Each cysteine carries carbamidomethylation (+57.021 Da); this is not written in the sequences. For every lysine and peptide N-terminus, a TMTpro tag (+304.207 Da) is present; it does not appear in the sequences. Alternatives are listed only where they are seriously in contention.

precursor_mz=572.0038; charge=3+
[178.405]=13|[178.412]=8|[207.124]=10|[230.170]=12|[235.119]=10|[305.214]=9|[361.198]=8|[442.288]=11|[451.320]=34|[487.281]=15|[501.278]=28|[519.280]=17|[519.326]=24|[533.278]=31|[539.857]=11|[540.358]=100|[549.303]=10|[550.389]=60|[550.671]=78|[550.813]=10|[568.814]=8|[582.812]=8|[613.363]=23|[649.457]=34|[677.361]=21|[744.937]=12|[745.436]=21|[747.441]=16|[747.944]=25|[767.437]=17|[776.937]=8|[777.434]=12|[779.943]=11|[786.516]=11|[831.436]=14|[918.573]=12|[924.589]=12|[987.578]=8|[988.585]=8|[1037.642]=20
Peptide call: PM(ox)QPGPHVVK, 0.95
From protein: Filamin-B (FLNB, O75369) | Species: Homo sapiens | Measured neutral mass: 1712.990 Da | Order taken from the database: P1-M2, P4-G5
Annotated peaks:
305.214	cleaved tag
442.288	y5(2+)
451.320	y1
519.326	y7(2+)
533.278	b7(2+)
549.303	b2
550.389	y2
550.671	p-CH4SO(3+)
582.812	b8(2+)
613.363	b3-CH4SO
649.457	y3
677.361	b3
767.437	b5-CH4SO
786.516	y4
831.436	b5
1037.642	y7

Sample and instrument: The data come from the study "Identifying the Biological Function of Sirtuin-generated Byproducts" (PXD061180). This one is from Homo sapiens. Cleavage enzyme: trypsin. Setup: Orbitrap Fusion Lumos, HCD.